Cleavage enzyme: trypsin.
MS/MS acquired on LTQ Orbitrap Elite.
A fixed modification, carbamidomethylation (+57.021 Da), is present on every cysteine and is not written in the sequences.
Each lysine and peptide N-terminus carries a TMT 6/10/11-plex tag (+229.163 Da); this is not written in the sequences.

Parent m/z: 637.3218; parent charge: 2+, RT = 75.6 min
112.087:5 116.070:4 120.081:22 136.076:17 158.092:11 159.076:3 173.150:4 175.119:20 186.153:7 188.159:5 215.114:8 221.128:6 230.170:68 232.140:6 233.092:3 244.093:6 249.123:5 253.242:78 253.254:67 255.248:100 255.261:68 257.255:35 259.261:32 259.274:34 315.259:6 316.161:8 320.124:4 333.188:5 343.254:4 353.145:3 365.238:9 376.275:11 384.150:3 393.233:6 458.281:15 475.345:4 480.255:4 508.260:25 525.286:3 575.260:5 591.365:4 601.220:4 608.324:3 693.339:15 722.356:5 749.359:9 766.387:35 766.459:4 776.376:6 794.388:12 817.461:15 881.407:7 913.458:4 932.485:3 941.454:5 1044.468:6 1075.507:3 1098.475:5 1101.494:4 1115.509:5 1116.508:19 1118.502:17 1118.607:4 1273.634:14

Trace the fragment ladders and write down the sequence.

At charge 2+, a precursor m/z of 637.3218 gives a neutral mass of 1272.629 Da.

The y series is read from the C-terminus and starts from water plus a proton (19.018):
y1 175.119: +156.101 = R
y2 232.140: +57.021 = G
y3 333.188: +101.048 = T
y4 480.255: +147.067 = F
y ion 766.387: +286.132 = an unassigned stretch
y ion 881.407: +115.020 = D
Intact peptide (MH+) less the final y ion: 392.23 = Y with the terminal +229.16

b ladder from the N-terminus, baseline proton = 1.007:
b1 393.233: +392.226 = Y with the terminal +229.16
b2 508.260: +115.027 = D
b4 693.339: +185.079 = a gap that fits A + N, or G + Q (order open)
b5 794.388: +101.049 = T
b6 941.454: +147.066 = F
From the end of the b ladder to the whole peptide (MH+, less water): 314.17 = an unassigned stretch

Result: YD(185.079 Da)TFTGR, incomplete where a mass is shown.

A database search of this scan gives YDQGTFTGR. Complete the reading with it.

QG weighs 185.080, for the gap of 185.079.
The peptide's calculated mass is 1272.630 Da.

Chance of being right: 0.99
Peak identities: 112.087: immonium R-NH3 | 120.081: immonium F | 136.076: immonium Y | 158.092: y1-NH3 | 175.119: y1 | 215.114: y2-NH3 | 230.170: cleaved tag | 232.140: y2 | 316.161: y3-NH3 | 333.188: y3 | 365.238: a1 | 393.233: b1 | 480.255: y4 | 508.260: b2 | 608.324: a3 | 693.339: b4 | 749.359: y7-NH3 | 766.387: y7 | 776.376: b5-H2O | 794.388: b5 | 881.407: y8 | 913.458: a6 | 941.454: b6 | 1273.634: p